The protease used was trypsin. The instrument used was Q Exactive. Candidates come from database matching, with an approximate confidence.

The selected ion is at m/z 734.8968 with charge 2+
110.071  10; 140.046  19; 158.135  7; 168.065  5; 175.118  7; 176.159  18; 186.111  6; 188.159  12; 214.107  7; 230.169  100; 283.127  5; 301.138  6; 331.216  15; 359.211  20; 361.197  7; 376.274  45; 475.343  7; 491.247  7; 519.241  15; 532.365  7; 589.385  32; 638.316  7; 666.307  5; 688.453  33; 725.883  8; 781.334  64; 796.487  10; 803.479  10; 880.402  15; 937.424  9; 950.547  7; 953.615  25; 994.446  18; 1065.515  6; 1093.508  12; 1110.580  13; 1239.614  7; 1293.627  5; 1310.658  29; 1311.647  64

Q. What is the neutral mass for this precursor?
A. From (m/z − 1.00728) × 2 we get 1467.779 Da.

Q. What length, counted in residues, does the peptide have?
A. A total of 9 residues.

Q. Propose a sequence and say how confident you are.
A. [TMT6plex]-EC[Carbamidomethyl]FDVGGVK[TMT6plex]
Estimated probability: 0.99

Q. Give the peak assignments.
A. 230.169 (whole tag), 331.216 (a1), 359.211 (b1), 376.274 (y1), 475.343 (y2), 491.247 (a2), 519.241 (b2), 532.365 (y3), 589.385 (y4), 638.316 (a3), 666.307 (b3), 688.453 (y5), 725.883 (precursor-H2O++), 781.334 (b4), 803.479 (y6), 880.402 (b5), 937.424 (b6), 950.547 (y7), 994.446 (b7), 1065.515 (a8), 1093.508 (b8), 1110.580 (y8)